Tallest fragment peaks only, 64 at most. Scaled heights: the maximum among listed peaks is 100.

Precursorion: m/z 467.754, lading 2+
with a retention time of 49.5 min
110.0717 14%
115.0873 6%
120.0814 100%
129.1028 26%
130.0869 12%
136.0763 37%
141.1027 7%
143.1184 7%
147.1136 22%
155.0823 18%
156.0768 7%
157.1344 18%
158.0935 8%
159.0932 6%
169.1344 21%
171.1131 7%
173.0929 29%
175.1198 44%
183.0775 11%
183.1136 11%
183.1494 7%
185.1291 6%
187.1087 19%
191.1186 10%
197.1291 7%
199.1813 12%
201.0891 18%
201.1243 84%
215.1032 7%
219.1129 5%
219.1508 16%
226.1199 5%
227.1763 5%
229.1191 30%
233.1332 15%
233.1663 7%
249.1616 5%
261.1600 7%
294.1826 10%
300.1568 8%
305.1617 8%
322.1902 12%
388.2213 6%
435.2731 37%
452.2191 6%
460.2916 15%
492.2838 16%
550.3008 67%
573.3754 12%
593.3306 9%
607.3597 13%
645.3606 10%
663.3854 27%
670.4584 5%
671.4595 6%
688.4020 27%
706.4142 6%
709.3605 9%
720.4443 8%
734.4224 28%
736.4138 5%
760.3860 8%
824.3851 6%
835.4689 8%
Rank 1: EAALDLFR, 0.95; or EAALDIFR, 0.05
PTMs: none; Elemental formula: C42H67N11O13; Monoisotopic mass: 933.4920 Da; Backbone bonds with an ion: 6 of 7; Precursor neutral mass: 933.493 Da; Order not shown by the fragments: E1-A2
Fragment assignments for the first candidate: {"immonium F": 120.0814, "y1-NH3": 158.0935, "a2": 173.0929, "y1": 175.1198, "b2-H2O": 183.0775, "b2": 201.0891, "internal ALD": 300.1568, "y2-NH3": 305.1617, "y2": 322.1902, "y3": 435.2731, "y4": 550.3008, "y5": 663.3854, "y6": 734.4224, "b7": 760.3860}

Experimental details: Proteins were cut into peptides with trypsin. The technique used to fragment the peptides was HCD.